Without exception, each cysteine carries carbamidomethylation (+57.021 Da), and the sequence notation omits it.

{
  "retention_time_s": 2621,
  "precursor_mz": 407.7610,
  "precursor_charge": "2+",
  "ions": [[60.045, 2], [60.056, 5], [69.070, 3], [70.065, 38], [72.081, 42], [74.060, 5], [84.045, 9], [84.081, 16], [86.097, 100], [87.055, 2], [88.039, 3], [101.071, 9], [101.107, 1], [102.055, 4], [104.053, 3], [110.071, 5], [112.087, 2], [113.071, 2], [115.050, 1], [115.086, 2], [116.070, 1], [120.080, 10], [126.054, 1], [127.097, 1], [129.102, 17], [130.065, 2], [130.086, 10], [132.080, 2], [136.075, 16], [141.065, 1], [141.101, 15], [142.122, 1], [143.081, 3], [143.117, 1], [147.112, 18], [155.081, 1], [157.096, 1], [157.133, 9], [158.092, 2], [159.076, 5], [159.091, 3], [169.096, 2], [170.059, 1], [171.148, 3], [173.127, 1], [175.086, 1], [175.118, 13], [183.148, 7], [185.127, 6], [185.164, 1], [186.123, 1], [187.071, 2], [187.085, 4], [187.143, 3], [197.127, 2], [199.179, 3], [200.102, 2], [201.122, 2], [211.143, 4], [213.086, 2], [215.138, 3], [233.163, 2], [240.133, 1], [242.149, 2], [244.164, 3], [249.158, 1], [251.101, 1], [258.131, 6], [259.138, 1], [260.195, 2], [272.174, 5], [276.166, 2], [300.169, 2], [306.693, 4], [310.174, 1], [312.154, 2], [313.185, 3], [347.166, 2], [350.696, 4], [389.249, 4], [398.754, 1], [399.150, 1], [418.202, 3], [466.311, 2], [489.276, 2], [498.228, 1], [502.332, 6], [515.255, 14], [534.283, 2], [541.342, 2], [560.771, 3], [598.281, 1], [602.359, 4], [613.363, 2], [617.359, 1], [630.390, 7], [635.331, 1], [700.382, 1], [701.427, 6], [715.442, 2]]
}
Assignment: IAQLLTR
Certainty: almost certain, 99%
Could also be: none
PTMs: none
Molecular formula: C36H67N11O10
Monoisotopic mass: 813.5072 Da
Mass error: +0.3 ppm
Explained intensity: 35%
Bond coverage: 6 of 6
Protein match: Elongation factor 1-beta (FARSB, A0A671XBF5)
Protein positions: 328-334
Measured neutral mass: 813.507 Da
Ion assignments: 74.060 -> imm. T, 84.045 -> imm. Q-17, 86.097 -> imm. L/I, 101.071 -> imm. Q, 112.087 -> imm. R-17, 157.133 -> a2, 158.092 -> y1-17, 175.118 -> y1, 185.127 -> b2, 259.138 -> y2-17, 276.166 -> y2, 306.693 -> y5-18^2+, 313.185 -> b3, 389.249 -> y3, 398.754 -> p-18^2+, 502.332 -> y4, 613.363 -> y5-17, 630.390 -> y5, 701.427 -> y6

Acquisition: The sample was prepared from Sparus aurata. Sample details: material: skin mucus; treatment: hypoxia. The peptides result from digestion with trypsin. Note that the instrument was Q Exactive.